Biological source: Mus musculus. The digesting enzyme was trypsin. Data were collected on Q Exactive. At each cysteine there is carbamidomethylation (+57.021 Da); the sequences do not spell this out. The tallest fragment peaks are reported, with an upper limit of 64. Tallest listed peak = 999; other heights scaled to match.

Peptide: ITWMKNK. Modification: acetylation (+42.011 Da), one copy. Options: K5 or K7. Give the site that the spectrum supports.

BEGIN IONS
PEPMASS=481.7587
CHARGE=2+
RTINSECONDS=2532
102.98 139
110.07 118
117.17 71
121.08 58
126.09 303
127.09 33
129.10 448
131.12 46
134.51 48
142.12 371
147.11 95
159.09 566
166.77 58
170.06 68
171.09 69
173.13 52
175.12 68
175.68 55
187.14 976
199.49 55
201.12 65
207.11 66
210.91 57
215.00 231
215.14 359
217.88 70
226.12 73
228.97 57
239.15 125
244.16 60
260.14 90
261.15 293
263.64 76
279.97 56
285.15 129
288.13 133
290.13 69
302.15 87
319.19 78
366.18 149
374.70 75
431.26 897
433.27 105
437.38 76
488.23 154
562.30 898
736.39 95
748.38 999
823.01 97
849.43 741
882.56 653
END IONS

y1+ at 147.11 and y2+ at 261.15: consistent with K5, not with K7. The peptide is ITWMK(ac)NK; the site is K5.

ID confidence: 99%
Ions assigned: 126.09: immonium K(ac)-NH3; 129.10: y1-H2O+; 147.11: y1+; 159.09: immonium W; 187.14: a2+; 215.14: b2+; 260.14: int TW-CO; 261.15: y2+; 285.15: int K(ac)N; 288.13: int TW; 302.15: int MK(ac); 366.18: y5-NH3++; 374.70: y5++; 431.26: y3+; 488.23: int WMK(ac); 562.30: y4+; 748.38: y5+; 849.43: y6+